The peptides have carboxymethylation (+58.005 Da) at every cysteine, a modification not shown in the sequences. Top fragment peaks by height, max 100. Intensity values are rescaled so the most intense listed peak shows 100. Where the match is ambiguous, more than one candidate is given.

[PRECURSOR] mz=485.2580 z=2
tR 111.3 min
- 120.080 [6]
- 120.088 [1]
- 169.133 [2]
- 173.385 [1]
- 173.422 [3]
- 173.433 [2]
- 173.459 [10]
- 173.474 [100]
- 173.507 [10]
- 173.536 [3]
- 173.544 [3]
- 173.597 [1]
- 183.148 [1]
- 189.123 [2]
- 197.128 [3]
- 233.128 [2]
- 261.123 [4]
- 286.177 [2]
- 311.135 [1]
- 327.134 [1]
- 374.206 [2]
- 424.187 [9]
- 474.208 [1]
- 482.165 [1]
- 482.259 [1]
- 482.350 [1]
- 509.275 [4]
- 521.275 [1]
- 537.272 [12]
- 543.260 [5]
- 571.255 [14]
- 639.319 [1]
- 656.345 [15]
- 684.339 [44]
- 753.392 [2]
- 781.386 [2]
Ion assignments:
189.123	y2
286.177	y3
374.206	b3
537.272	b4
684.339	b5
781.386	b6
183.148	a2
509.275	a4
656.345	a5
753.392	a6
424.187	internal PYY
571.255	internal PYYF
120.080	immonium F
Top hit: LPYYFPVA
Confidence: 95%
Modified residues: none
Formula: C51H68N8O11
Monoisotopic mass: 968.5008 Da
Precursor error: +0.7 ppm
Bond coverage: 4 of 7
Order not fixed by the main ion series: L1-Y3, V7-A8

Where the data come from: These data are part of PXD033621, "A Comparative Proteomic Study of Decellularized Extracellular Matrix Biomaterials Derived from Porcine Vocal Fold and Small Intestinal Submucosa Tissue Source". The sample comes from Sus scrofa. Conditions of this sample: material: vocal fold; treatment: native (not decellularized). The protein sample was treated with trypsin for digestion. The mass spectrometer was Orbitrap Fusion.